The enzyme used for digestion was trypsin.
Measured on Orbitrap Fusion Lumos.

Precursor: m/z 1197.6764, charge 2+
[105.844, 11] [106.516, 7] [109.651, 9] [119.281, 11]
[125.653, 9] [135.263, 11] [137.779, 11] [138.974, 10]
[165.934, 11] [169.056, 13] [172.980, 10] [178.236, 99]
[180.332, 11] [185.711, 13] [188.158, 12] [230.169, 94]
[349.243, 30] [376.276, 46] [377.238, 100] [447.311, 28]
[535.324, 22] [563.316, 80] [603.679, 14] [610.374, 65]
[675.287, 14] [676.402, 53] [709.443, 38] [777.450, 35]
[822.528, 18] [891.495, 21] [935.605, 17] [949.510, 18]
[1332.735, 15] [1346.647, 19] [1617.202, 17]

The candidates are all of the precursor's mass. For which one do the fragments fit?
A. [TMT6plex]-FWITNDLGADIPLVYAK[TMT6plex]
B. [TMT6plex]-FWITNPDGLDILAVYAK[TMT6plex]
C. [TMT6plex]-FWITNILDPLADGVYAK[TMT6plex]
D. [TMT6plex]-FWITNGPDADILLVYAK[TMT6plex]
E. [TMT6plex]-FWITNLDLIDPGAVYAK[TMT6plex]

Candidate D: [TMT6plex]-FWITNGPDADILLVYAK[TMT6plex].

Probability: 0.99
Fragment matches:
230.169: cleaved tag
349.243: a1
376.276: y1
377.238: b1
447.311: y2
535.324: a2
563.316: b2
610.374: y3
676.402: b3
709.443: y4
777.450: b4
822.528: y5
891.495: b5
935.605: y6
1346.647: b10